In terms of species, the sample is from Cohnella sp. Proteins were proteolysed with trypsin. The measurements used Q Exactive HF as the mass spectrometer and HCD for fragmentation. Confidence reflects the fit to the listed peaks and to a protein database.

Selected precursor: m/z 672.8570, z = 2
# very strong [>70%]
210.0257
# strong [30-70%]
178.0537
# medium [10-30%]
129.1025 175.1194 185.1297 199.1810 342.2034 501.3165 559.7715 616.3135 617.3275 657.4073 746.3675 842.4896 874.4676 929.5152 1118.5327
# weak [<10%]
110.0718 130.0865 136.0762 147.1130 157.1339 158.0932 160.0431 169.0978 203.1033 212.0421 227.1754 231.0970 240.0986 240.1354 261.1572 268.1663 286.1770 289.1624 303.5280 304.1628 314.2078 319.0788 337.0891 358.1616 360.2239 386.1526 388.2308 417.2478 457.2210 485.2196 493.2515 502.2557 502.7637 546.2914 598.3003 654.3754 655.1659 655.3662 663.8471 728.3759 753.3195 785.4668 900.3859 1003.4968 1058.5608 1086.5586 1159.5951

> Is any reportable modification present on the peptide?
No, none.

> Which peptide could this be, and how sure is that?
1. LLDEKEAEIER - 99%

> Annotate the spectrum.
158.0932: y1-NH3+; 175.1194: y1+; 199.1810: a2+; 227.1754: b2+; 304.1628: y2+; 314.2078: a3+; 342.2034: b3+; 358.1616: internal LDE; 417.2478: y3+; 493.2515: y8-H2O++; 502.2557: y8++; 546.2914: y4+; 559.7715: y9++; 616.3135: y10++; 617.3275: y5+; 663.8471: precursor-H2O++; 728.3759: b6+; 746.3675: y6+; 874.4676: y7+; 1003.4968: y8+; 1118.5327: y9+

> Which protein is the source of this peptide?
Phosphoglucosamine mutase (glmM, A0ABT6T9H8, Cohnella hashimotonis), residues 119 to 129.

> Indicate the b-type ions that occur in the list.
b2, b3 and b6.